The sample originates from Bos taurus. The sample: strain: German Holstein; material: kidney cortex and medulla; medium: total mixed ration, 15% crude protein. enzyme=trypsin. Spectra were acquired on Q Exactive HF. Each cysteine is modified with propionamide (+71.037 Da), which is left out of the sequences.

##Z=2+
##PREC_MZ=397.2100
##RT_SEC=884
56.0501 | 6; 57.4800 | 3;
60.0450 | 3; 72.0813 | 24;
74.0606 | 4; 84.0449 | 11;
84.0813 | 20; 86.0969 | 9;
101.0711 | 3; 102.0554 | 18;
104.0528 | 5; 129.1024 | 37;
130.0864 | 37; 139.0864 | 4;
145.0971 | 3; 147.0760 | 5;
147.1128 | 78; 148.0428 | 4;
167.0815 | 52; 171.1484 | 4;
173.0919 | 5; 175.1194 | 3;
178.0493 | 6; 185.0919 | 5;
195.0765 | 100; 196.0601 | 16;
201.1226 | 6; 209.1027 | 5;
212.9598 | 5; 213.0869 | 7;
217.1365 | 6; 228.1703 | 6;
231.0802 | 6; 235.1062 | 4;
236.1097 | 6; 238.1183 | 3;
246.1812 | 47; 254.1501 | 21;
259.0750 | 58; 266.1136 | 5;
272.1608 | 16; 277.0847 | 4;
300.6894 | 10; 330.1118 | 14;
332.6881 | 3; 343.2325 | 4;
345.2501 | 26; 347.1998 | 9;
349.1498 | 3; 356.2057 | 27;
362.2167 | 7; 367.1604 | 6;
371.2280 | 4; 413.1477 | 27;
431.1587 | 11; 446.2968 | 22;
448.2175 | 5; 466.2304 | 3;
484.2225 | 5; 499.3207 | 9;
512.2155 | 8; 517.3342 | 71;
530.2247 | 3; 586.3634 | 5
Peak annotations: 147.1128 -> y1, 246.1812 -> y2, 345.2501 -> y3, 446.2968 -> y4, 517.3342 -> y5, 332.6881 -> y6(2+), 277.0847 -> b2, 129.1024 -> y1-H2O, 130.0864 -> y1-NH3, 228.1703 -> y2-H2O, 499.3207 -> y5-H2O, 300.6894 -> y6-CH4SO(2+), 213.0869 -> b2-CH4SO, 259.0750 -> b2-H2O, 330.1118 -> b3-H2O, 431.1587 -> b4-H2O, 530.2247 -> b5-H2O, 102.0554 -> a1, 145.0971 -> int. AT-CO, 173.0919 -> int. AT, 201.1226 -> int. TV, 254.1501 -> int. ATV-H2O, 272.1608 -> int. ATV, 371.2280 -> int. ATVV, 72.0813 -> imm(V), 74.0606 -> imm(T), 84.0449 -> imm(E-H2O), 84.0813 -> imm(K-NH3), 104.0528 -> imm(M)
Peptide matches: {"EM[+15.9949]ATVVK": "99%"}
Mods: oxidation on M2 | Theoretical neutral mass: 792.4051 Da | Precursor error: +0.4 ppm | Bonds covered: 6 of 6 | Protein's organism: Bos taurus | Measured neutral mass: 792.405 Da